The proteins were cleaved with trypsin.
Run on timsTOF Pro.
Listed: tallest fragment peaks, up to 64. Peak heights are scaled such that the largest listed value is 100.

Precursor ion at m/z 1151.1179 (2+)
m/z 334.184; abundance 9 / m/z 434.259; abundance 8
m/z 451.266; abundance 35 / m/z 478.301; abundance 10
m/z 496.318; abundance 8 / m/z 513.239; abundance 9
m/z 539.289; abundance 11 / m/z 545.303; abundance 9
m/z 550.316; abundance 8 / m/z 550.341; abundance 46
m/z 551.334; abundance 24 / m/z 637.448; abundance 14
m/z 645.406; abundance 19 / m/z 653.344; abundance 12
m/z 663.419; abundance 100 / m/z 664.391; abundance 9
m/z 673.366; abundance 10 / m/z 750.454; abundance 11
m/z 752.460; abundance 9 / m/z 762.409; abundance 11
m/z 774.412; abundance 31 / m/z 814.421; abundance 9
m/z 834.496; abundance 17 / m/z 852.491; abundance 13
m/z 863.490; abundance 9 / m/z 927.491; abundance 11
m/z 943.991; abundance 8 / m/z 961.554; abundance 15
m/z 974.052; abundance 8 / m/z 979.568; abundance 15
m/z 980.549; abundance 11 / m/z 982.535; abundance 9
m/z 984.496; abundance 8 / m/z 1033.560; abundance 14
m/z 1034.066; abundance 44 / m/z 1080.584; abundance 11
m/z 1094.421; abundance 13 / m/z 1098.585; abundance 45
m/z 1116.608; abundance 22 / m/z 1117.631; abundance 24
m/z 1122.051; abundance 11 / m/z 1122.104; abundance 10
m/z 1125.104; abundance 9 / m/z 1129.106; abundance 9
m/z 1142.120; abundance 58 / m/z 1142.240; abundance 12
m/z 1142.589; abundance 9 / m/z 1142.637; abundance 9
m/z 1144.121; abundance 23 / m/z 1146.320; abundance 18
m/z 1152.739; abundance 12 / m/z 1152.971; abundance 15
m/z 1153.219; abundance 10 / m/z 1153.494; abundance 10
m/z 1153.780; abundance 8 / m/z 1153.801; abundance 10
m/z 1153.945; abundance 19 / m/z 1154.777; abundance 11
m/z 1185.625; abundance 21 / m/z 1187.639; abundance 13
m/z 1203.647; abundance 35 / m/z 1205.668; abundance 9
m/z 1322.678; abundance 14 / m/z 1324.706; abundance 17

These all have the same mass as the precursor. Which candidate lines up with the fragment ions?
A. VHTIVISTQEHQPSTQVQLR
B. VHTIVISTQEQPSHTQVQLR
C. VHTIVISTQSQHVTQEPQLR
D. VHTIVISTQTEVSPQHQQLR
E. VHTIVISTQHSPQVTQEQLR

Choice E (VHTIVISTQHSPQVTQEQLR). Looking at matched b and y ions, we get 7 for A, 7 for B, 7 for C, 8 for D and 14 for E.

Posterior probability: 98%
Peak annotations: 545.303: y4, 673.366: y5, 774.412: y6, 1098.585: y9, 1185.625: y10, 1322.678: y11, 982.535: y17^2, 451.266: b4, 550.341: b5, 663.419: b6, 750.454: b7, 979.568: b9, 1116.608: b10, 1203.647: b11, 984.496: y8-17, 1080.584: y9-18, 645.406: b6-18, 961.554: b9-18, 1142.120: precursor-18^2, 1142.589: precursor-17^2